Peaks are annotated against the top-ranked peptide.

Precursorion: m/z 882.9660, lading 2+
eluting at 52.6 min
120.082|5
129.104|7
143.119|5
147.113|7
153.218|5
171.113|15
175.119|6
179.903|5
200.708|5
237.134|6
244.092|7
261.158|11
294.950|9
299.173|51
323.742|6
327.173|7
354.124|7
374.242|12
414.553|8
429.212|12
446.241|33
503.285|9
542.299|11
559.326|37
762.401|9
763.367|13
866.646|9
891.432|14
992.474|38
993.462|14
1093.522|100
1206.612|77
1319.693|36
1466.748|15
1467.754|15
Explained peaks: 147.113: y1 +K | 261.158: y2 +N | 374.242: y3 +L | 503.285: y4 +E | 763.367: y6 +ME | 891.432: y7 +Q | 992.474: y8 +T | 1093.522: y9 +T | 1206.612: y10 +L | 1319.693: y11 +L | 1466.748: y12 +F | 171.113: b2 +GL | 299.173: b3 +Q | 446.241: b4 +F | 559.326: b5 +L | 129.104: y1-H2O | 429.212: b4-NH3 | 542.299: b5-NH3 | 143.119: a2 | 120.082: immonium F | 1467.754: y12 isotope
Proposed sequence: GLQFLLTTQMEELNK, 99%
Elemental formula: C78H129N19O25S | Monoisotopic mass: 1763.9128 Da | Share of listed intensity explained: 83% | Backbone bonds with an ion: 12 of 14 | Organism: Homo sapiens | Precursor neutral mass: 1763.917 Da

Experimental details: Sample: Homo sapiens. The enzyme used for digestion was trypsin. Fragmentation = HCD.